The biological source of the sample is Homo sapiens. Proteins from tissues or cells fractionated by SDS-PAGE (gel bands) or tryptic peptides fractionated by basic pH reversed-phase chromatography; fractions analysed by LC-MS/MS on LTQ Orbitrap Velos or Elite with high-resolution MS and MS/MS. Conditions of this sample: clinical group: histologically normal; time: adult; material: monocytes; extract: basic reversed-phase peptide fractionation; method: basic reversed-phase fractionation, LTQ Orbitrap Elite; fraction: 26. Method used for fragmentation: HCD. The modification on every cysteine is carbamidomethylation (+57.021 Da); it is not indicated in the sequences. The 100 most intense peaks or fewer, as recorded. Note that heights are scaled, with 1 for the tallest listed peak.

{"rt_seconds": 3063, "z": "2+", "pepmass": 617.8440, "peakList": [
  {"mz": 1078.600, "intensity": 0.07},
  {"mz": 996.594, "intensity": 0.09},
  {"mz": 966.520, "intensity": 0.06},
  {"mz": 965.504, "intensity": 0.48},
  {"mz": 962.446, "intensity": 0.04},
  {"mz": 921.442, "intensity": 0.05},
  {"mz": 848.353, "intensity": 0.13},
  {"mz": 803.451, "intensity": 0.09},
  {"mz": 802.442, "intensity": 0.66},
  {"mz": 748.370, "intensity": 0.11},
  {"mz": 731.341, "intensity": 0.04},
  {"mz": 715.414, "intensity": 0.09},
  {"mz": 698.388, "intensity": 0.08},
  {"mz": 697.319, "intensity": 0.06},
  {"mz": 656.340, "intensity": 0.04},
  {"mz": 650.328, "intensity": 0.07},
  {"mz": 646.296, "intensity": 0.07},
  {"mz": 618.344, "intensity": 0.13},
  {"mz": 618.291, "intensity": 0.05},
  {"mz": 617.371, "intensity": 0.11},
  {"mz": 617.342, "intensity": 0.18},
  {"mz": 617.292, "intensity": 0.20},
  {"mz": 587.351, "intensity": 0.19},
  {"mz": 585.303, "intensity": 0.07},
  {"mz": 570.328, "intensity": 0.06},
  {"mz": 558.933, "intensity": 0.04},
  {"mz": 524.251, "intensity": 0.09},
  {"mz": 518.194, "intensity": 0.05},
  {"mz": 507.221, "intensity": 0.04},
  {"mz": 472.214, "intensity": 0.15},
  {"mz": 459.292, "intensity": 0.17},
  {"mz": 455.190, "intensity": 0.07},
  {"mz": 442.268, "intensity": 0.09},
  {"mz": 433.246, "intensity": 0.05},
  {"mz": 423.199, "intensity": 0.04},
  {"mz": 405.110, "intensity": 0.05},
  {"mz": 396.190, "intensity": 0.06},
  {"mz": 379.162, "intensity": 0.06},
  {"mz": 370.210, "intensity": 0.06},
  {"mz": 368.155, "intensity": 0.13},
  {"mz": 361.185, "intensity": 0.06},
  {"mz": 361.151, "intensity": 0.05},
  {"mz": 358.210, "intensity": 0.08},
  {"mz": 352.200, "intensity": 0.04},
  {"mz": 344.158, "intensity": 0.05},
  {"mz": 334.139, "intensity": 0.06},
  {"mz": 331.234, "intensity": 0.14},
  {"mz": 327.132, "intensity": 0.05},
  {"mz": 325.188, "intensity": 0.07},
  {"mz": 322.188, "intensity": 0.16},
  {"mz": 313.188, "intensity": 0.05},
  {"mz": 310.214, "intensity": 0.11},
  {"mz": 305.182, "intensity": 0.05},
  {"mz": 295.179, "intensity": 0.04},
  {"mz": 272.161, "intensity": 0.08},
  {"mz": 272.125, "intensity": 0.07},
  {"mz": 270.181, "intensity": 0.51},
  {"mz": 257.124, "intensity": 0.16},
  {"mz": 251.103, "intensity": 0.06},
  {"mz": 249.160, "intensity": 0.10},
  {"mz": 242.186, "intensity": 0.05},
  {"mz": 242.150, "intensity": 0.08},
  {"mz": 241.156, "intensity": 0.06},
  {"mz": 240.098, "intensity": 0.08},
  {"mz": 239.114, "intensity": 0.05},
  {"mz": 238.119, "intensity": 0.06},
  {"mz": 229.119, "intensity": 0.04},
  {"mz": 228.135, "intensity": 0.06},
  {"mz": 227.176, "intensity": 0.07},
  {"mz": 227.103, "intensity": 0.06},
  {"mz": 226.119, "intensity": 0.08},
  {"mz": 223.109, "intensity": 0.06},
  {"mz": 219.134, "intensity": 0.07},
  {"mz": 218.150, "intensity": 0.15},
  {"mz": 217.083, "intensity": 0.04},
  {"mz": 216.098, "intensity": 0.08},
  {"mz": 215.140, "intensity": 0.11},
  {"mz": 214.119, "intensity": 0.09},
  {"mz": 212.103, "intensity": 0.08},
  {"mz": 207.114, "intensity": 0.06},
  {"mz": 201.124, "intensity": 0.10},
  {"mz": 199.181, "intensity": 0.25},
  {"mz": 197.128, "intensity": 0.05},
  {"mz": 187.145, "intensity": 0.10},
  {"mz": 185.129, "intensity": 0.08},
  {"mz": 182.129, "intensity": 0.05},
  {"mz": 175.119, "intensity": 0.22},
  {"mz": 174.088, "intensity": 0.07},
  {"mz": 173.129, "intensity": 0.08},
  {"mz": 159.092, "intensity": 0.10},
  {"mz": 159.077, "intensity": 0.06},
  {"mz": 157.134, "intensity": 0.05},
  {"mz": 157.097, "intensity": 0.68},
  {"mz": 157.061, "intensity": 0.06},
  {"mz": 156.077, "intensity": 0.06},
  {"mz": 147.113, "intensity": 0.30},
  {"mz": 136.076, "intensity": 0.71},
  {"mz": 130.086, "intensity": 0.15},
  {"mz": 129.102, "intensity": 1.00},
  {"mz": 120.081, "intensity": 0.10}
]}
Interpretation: [Carbamyl]-LLYSQQQLAK (0.99)
Modifications: carbamylation on the N-terminus | Error: +1.4 ppm | Share of listed intensity explained: 57% | Bond coverage: 9 of 9 | Source protein: Sorting nexin-1 (SNX1, Q13596) | Location: 500-509 | Taxon: Homo sapiens
Ion assignments:
ion	m/z
a(1)	129.102
y(1)-NH3	130.086
immonium Y	136.076
y(1)	147.113
b(1)	157.097
int LA-CO	157.134
int LA	185.129
y(2)-NH3	201.124
int SQ	216.098
y(2)	218.150
int YS-CO	223.109
int QL	242.150
a(2)	242.186
int YS	251.103
int QQ	257.124
b(2)	270.181
int QLA	313.188
y(3)	331.234
int SQQ	344.158
y(6)++	358.210
int YSQ-H2O	361.151
int QQL	370.210
int YSQ	379.162
b(3)	433.246
y(4)-NH3	442.268
y(4)	459.292
int SQQQ	472.214
int YSQQ	507.221
y(5)-NH3	570.328
y(5)	587.351
y(6)-NH3	698.388
y(6)	715.414
y(7)	802.442
y(7) iso1	803.451
y(8)	965.504